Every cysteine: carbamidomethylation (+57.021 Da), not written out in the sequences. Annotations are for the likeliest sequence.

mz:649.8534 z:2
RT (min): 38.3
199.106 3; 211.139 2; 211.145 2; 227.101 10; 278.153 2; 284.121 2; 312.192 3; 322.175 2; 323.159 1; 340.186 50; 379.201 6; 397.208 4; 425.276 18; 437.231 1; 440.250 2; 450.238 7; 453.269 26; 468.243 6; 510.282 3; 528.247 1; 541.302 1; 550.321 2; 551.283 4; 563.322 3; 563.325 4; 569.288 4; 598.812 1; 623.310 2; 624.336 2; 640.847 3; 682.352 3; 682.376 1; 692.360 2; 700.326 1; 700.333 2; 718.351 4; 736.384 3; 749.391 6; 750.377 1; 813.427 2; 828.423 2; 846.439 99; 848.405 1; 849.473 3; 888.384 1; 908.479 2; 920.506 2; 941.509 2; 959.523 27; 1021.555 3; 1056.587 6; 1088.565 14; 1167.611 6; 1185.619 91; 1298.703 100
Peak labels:
mz,ion
278.153,y2 +MK
379.201,y3 +T
450.238,y4 +A
563.322,y5 +I
692.360,y6 +E
749.391,y7 +G
846.439,y8 +P
959.523,y9 +L
1088.565,y10 +E
1185.619,y11 +P
211.145,b2 +LP
340.186,b3 +E
453.269,b4 +L
550.321,b5 +P
736.384,b7 +GE
849.473,b8 +I
920.506,b9 +A
1021.555,b10 +T
828.423,y8-H2O
941.509,y9-H2O
1167.611,y11-H2O
322.175,b3-H2O
312.192,a3
425.276,a4
640.847,prec-H2O(2+)
1298.703,prec
199.106,int(PE-CO)
227.101,int(PE)
397.208,int(ELPG)
468.243,int(PGEIA)
Plausible peptides:
* LPELPGEIATMK, very strong, 99%
Modified residues: none
Matched intensity: 91%
Cleavages seen: 10 of 11
Source protein: Glutamate--cysteine ligase (CCNA_03527, A0A0H3CDJ0)
Precursor neutral mass: 1297.692 Da
Order taken from the database: M11-K12

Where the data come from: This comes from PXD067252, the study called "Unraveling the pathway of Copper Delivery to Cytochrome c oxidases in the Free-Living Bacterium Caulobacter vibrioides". The biological material was derived from Caulobacter vibrioides NA1000. Sample details: strain: NA1000; material: whole cells. For digestion, trypsin was used. Acquired on timsTOF Pro.